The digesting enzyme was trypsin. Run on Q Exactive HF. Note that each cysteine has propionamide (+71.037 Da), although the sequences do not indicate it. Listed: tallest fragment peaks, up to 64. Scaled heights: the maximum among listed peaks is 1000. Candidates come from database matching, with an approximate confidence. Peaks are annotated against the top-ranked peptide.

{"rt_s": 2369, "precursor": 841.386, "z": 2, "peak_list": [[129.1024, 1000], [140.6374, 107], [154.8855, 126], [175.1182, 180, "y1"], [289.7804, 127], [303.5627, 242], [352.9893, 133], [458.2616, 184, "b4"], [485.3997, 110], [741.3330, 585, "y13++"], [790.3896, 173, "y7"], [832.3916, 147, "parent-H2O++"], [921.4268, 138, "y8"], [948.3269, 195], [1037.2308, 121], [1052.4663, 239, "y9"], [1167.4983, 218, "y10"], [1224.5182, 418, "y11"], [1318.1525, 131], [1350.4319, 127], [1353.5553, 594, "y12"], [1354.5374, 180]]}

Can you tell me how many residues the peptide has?
15 residues long.

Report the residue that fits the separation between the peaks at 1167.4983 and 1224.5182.
A residue mass of 57.0215, that of glycine (G), matches the observed gap of 57.0199.

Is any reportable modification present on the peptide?
Nope.

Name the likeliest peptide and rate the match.
SLKEGDMMMGEQVAR
Certainty: very strong

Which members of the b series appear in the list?
b4.